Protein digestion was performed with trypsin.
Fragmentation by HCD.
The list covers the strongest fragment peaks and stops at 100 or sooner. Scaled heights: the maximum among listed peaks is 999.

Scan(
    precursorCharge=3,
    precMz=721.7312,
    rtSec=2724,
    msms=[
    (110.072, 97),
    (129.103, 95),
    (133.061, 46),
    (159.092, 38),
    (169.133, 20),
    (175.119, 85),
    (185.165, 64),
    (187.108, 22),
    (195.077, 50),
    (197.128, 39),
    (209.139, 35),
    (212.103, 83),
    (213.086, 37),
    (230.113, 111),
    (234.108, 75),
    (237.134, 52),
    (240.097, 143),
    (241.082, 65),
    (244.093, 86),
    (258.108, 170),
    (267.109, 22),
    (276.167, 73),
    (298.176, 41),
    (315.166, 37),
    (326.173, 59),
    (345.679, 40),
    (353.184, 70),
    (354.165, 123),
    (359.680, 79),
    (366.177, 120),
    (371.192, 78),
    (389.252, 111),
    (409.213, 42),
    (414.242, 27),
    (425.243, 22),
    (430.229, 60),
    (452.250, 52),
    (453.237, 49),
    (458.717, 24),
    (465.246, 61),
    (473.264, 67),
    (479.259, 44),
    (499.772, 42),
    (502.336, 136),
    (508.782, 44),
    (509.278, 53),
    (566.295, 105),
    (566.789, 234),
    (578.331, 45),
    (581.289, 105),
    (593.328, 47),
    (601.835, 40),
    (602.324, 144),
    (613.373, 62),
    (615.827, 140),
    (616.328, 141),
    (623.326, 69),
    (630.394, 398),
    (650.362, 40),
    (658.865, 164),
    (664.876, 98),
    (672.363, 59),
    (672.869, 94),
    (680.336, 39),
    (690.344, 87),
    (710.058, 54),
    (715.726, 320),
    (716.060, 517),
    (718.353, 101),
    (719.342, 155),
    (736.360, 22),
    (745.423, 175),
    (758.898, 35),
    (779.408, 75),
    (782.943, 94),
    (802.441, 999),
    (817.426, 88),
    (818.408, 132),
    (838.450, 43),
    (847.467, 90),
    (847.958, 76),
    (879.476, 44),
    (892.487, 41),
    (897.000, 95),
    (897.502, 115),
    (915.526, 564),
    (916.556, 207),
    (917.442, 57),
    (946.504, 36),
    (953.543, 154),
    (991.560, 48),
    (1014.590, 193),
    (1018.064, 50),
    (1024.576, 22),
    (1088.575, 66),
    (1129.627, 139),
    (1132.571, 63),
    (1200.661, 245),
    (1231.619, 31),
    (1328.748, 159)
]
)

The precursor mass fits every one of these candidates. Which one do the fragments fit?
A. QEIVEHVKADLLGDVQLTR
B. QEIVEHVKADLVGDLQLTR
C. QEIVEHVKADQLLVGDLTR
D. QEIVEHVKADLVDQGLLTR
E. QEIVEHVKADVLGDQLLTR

Candidate E.

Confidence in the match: 0.99
Peak annotations:
- 110.072: immonium H
- 175.119: y1
- 209.139: int HV-CO
- 230.113: a2
- 237.134: int HV
- 240.097: b2-H2O
- 241.082: b2-NH3
- 244.093: int DQ
- 258.108: b2
- 267.109: int EH
- 276.167: y2
- 315.166: int KAD
- 353.184: b3-H2O
- 354.165: b3-NH3
- 359.680: b6-H2O++
- 366.177: int VEH
- 371.192: b3
- 389.252: y3
- 409.213: b7-H2O++
- 452.250: b4-H2O
- 453.237: b4-NH3
- 465.246: int VEHV
- 473.264: b8-H2O++
- 479.259: int IVEH
- 502.336: y4
- 508.782: b9-H2O++
- 509.278: b9-NH3++
- 566.295: b10-H2O++
- 566.789: b10-NH3++
- 581.289: b5-H2O
- 613.373: y5-NH3
- 615.827: b11-H2O++
- 616.328: b11-NH3++
- 630.394: y5
- 664.876: y12++
- 672.363: b12-H2O++
- 672.869: b12-NH3++
- 715.726: p-H2O+++
- 716.060: p-NH3+++
- 718.353: b6-H2O
- 719.342: b6-NH3
- 736.360: b6
- 745.423: y6
- 782.943: y14++
- 802.441: y7
- 817.426: b7-H2O
- 818.408: b7-NH3
- 847.467: y15++
- 897.000: y16++
- 897.502: y16++ isotope
- 915.526: y8
- 946.504: b8-NH3
- 953.543: y17++
- 1014.590: y9
- 1018.064: y18++
- 1129.627: y10
- 1132.571: b10-NH3
- 1200.661: y11
- 1231.619: b11-NH3
- 1328.748: y12